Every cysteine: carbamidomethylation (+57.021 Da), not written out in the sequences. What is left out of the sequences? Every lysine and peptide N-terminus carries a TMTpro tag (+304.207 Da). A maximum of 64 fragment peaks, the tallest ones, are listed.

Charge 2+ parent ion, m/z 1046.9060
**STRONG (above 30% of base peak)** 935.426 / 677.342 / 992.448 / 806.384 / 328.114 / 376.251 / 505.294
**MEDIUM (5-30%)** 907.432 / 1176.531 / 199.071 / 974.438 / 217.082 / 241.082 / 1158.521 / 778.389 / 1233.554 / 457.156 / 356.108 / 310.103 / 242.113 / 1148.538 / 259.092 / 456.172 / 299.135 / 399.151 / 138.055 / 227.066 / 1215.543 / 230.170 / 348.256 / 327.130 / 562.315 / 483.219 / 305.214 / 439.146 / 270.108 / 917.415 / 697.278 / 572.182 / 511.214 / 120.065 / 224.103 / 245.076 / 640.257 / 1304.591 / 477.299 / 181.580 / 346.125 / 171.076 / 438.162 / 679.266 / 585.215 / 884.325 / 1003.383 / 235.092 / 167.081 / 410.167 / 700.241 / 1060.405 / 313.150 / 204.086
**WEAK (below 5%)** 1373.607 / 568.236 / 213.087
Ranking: {"AEGDEEGPSGAS[+79.9663]EEEDT": "99%"}
Modifications: phosphorylation on S12
Chemical formula: C73[13C]7H123N18[15N]2O43P
Monoisotopic mass: 2091.7966 Da
Share of listed intensity explained: 72%
Species: Mus musculus
Order taken from the database: P8-S9, S12-E15
Marked peaks:
mz,ion
120.065,y1
235.092,y2
376.251,b1
505.294,b2
562.315,b3
677.342,b4
806.384,b5
935.426,b6
992.448,b7
1176.531,b9
1233.554,b10
1304.591,b11
217.082,y2-H2O
346.125,y3-H2O
1003.383,y10-H3PO4
1060.405,y11-H3PO4
917.415,b6-H2O
974.438,b7-H2O
1158.521,b9-H2O
1215.543,b10-H2O
1373.607,b12-H3PO4
348.256,a1
477.299,a2
778.389,a5
907.432,a6
1148.538,a9
224.103,int. GPS-H2O
227.066,int. DE-H2O
241.082,int. EE-H2O
242.113,int. GPS
245.076,int. DE
259.092,int. EE
299.135,int. GPSG
313.150,int. PSGA
305.214,intact tag

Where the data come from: Taxon: Mus musculus. Experimental condition: material: chondrocytes; extract: phosphopeptide enriched (Fe-NTA); fraction: 03. Cleavage enzyme: trypsin. The peptides were measured on Orbitrap Fusion Lumos.